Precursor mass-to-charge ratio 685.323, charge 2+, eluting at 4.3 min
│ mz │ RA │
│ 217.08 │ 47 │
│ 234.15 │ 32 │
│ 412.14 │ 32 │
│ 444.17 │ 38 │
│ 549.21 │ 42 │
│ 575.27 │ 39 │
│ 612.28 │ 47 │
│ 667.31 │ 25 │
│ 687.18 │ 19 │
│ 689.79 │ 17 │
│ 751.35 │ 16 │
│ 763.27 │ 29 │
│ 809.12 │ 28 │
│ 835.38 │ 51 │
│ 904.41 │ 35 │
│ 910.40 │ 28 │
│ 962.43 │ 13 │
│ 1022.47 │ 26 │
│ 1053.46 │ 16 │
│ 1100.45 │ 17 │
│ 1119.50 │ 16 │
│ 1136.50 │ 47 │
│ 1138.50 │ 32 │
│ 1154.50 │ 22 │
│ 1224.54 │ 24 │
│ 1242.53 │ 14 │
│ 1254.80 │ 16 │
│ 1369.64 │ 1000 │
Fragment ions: p = 1369.64, b9 = 835.38, b13²⁺ = 612.28, b12 = 1136.50, b10-H2O = 904.41, y2 = 234.15, y13-NH3 = 1224.54, y12 = 1154.50, b12-NH3 = 1119.50, y7 = 751.35, y11 = 1053.46
Candidate: KSTGSTGSESVDSK - 90%
Calculated mass: 1368.6369 Da; Matched intensity: 74%; Cleavages seen: 6 of 13; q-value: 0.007; Organism: Mus musculus; Neutral mass: 1368.631 Da

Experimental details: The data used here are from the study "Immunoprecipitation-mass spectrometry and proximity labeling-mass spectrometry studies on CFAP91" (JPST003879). The specimen is from Mus musculus. Conditions of this sample: method: nanoLC-MS/MS, timsTOF Pro. The digest was prepared with trypsin.